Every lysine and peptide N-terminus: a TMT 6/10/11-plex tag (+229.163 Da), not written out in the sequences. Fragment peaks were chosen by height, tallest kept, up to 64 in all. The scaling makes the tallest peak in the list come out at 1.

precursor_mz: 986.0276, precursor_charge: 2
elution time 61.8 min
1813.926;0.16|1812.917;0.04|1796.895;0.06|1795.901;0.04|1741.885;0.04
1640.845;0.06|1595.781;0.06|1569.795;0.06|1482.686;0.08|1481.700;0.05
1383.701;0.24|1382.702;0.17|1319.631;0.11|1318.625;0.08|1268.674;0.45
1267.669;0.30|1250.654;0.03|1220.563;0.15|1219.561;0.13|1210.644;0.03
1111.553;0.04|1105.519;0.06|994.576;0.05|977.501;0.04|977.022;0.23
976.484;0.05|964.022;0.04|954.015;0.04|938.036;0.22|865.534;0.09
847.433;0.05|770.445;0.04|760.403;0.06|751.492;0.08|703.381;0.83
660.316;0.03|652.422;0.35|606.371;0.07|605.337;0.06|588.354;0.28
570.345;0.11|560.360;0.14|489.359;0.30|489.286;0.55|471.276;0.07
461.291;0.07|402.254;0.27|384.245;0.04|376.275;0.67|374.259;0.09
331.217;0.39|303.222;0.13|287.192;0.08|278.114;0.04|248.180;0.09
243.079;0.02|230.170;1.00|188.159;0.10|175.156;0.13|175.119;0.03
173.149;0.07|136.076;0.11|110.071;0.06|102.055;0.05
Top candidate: TASVN(+0.98)GSEENVYLK selected as M+1
ID confidence: high, 90%
PTMs: deamidation on N5; Elemental formula: C80[13C]8H142N18[15N]2O30; Monoisotopic mass: 1969.0410 Da; Cleavages seen: 13 of 13; Protein match: Uncharacterized protein (PF3D7_1140400, Q8IHW1); Position in protein: 11-24; Order taken from the database: none
Peak labels: 376.275: y1; 489.359: y2; 652.422: y3; 751.492: y4; 865.534: y5; 994.576: y6; 1210.644: y8; 1267.669: y9; 1382.702: y10; 331.217: b1; 402.254: b2; 489.286: b3; 588.354: b4; 703.381: b5; 760.403: b6; 847.433: b7; 976.484: b8; 1105.519: b9; 1219.561: b10; 1318.625: b11; 1481.700: b12; 1250.654: y9-NH3; 384.245: b2-H2O; 471.276: b3-H2O; 570.345: b4-H2O; 303.222: a1; 374.259: a2; 461.291: a3; 560.360: a4; 102.055: immonium E; 136.076: immonium Y; 230.170: intact tag; 1220.563: b10 iso1; 1268.674: y9 iso1; 1319.631: b11 iso1; 1383.701: y10 iso1

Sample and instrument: The origin of the sample is Plasmodium falciparum. The sample: material: schizont-infected erythrocytes; genotype: PfAIP-2xFKBP-GFP with mCherry-FRB-BirA* ligase; extract: streptavidin enrichment of biotinylated proteins; method: TMT labelling, nanoLC-MS/MS Q Exactive Plus, positive DDA; mixed samples: rapalog-treated and untreated. Digestion was done with trypsin.